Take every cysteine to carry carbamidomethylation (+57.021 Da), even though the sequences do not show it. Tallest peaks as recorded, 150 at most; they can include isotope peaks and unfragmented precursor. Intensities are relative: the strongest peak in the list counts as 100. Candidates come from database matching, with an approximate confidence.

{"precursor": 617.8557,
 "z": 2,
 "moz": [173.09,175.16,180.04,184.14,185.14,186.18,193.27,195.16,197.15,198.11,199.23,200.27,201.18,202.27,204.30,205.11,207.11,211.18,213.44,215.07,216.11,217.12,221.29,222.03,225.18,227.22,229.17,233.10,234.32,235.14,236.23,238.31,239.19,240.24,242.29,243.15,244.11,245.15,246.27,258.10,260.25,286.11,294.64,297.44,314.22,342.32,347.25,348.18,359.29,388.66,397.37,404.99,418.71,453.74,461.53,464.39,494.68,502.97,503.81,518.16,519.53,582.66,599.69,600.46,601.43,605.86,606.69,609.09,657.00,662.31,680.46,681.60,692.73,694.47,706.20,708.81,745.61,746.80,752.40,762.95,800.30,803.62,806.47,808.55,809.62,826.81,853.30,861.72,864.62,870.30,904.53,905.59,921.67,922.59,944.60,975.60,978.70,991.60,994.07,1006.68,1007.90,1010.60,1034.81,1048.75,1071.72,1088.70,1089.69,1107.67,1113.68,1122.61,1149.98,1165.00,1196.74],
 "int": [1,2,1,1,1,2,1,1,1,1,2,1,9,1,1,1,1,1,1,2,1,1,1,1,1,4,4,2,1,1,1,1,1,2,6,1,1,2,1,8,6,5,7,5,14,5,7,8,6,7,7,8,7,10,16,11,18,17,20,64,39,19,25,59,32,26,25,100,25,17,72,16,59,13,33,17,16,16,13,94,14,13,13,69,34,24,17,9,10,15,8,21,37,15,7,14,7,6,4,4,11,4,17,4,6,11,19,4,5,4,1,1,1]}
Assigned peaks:
260.25: y2 +IK
464.39: y4 +GF
297.44: y5 2+ +E
680.46: y6 +S
808.55: y7 +K
404.99: y7 2+
921.67: y8 +L
461.53: y8 2+
1034.81: y9 +I
518.16: y9 2+
582.66: y10 2+ +E
201.18: b2 +AE
314.22: b3 +I
975.60: b9
1088.70: b10 +I
242.29: y2-H2O
904.53: y8-NH3
1071.72: b10-NH3
286.11: a3
609.09: p-H2O 2+
681.60: y6 13C
809.62: y7 13C
922.59: y8 13C
Top hit: AEILKSEGFIK
Match probability: 99%
Mods: none
Formula: C57H95N13O17
Cleavages seen: 9 of 10
Neutral mass: 1233.697 Da
Cleavage: one end was not made by the enzyme

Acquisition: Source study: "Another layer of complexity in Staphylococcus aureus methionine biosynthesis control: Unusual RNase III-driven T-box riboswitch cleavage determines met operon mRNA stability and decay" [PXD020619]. Sample organism: Staphylococcus aureus subsp. aureus str. Newman. The sample: strain: Newman; material: cells; medium: chemically defined medium without methionine; treatment: methionine addition after methionine deprivation; dose: 10 mM methionine. Cleavage enzyme: trypsin. Low-resolution MS/MS; allow 0.5 m/z on fragment masses.